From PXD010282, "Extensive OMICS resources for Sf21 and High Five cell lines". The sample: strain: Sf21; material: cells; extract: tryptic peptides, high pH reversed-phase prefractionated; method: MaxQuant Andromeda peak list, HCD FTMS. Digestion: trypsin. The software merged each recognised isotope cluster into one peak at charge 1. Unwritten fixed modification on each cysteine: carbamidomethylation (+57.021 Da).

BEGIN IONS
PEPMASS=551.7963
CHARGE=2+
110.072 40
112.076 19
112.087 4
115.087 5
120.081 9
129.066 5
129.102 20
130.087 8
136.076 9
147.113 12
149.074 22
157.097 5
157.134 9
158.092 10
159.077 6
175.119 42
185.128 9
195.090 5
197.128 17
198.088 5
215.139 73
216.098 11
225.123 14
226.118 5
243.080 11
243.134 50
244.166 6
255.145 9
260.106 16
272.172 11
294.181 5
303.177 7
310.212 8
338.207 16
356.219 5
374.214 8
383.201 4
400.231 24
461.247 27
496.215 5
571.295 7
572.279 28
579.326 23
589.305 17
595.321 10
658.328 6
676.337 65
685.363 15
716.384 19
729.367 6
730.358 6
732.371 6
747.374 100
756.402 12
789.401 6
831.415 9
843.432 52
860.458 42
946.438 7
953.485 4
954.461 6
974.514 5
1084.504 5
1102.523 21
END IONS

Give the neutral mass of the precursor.
Take the m/z, subtract 1.00728, multiply what remains by 2, and you get 1101.578 Da.

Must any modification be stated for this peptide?
Nope.

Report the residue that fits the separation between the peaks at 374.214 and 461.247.
The residue mass of serine (S) is 87.032, which matches the gap of 87.033.

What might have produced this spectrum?
ELIASQSAGAR 99%

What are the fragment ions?
112.087 imm(R-NH3), 129.066 int AG, 157.134 int IA-CO, 158.092 y1-NH3, 159.077 int AS, 175.119 y1, 185.128 int IA, 198.088 int SQ-H2O, 215.139 a2, 216.098 int SQ, 225.123 b2-H2O, 243.134 b2, 303.177 y3, 338.207 b3-H2O, 356.219 b3, 374.214 y4, 461.247 y5, 571.295 y6-H2O, 572.279 y6-NH3, 589.305 y6, 658.328 y7-H2O, 676.337 y7, 747.374 y8, 843.432 y9-NH3, 860.458 y9